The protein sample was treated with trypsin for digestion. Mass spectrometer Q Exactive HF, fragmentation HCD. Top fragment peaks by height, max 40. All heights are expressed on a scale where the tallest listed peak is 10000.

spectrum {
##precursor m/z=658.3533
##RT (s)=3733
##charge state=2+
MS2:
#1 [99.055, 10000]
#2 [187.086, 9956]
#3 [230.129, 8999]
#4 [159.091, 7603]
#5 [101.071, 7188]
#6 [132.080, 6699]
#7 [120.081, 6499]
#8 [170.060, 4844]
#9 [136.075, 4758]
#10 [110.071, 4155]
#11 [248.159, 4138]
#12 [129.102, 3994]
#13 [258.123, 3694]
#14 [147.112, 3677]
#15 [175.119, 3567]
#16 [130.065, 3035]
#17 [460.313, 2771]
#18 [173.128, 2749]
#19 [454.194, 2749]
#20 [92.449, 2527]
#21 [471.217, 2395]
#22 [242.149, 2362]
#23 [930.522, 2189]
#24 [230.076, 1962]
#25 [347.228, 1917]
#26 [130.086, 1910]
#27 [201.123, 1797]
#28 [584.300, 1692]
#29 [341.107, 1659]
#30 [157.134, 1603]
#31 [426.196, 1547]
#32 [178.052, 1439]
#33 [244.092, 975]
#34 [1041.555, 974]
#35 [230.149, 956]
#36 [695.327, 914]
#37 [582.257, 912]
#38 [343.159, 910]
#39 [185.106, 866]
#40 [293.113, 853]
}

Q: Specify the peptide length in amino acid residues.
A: The peptide is 11 residues long.

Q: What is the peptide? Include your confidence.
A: AWQDNLQLVTK
Match confidence: 98%

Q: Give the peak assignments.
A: y1 147.11 | y2 248.16 | y3 347.23 | y4 460.31 | y8 930.52 | b2 258.12 | y1-H2O 129.10 | y1-NH3 130.09 | y2-H2O 230.15 | y9-NH3 1041.56 | a2 230.13 | internal DNL 343.16 | internal QDNL 471.22 | immonium Q 101.07 | immonium W 159.09

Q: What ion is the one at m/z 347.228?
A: The ion at m/z 347.228 is y3, corresponding to the last 3 residues (VTK), charge 1+.